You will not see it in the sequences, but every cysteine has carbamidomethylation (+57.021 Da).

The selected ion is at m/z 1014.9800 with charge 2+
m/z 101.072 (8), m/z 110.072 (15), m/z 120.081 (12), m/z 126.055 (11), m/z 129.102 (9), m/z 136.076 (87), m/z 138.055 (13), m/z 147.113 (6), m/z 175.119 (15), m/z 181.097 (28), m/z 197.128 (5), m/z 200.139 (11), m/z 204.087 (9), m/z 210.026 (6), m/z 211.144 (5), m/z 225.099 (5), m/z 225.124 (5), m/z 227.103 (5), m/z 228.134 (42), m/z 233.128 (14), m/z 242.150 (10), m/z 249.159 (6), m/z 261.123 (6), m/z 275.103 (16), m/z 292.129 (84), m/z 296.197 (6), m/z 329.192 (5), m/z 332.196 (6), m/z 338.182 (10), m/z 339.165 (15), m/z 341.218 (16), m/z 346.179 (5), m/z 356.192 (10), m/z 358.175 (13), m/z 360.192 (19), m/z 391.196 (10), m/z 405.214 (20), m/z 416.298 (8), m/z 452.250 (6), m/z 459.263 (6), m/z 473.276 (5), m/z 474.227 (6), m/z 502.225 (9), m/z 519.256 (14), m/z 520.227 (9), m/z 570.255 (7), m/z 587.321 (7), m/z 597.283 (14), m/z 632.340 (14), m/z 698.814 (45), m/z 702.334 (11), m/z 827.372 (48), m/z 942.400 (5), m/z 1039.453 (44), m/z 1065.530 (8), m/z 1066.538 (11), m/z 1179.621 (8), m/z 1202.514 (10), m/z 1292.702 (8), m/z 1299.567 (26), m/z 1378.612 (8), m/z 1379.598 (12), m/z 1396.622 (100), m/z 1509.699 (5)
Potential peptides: {"YQLNLPPYPDTECVYR as its M+1 isotope": "strong"}
Bond coverage: 12 of 15
Protein's organism: Homo sapiens
Peak identities: 1396.622 is y11, 136.076 is Y immonium, 292.129 is b2, 827.372 is y6, 698.814 is y11++, 1039.453 is y8, 228.134 is int. LN, 1299.567 is y10, 405.214 is b3, 341.218 is int. LNL, 275.103 is b2-NH3, 175.119 is y1, 519.256 is b4, 632.340 is b5, 233.128 is int. PY-CO, 597.283 is y4, 358.175 is int. PPY, 1379.598 is y11-NH3, 200.139 is int. LN-CO, 338.182 is y2, 356.192 is int. QLN, 242.150 is int. QL, 1202.514 is y9, 502.225 is b4-NH3, 520.227 is y8++, 101.072 is Q immonium, 1378.612 is y11-H2O, 570.255 is int. PPYPD, 261.123 is int. PY, 1509.699 is y12, 942.400 is y7, 211.144 is int. LP

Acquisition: Sample source (organism): Homo sapiens. Experimental condition: material: ejaculated spermatozoa. Protein cleavage by trypsin. The method of fragmentation was HCD.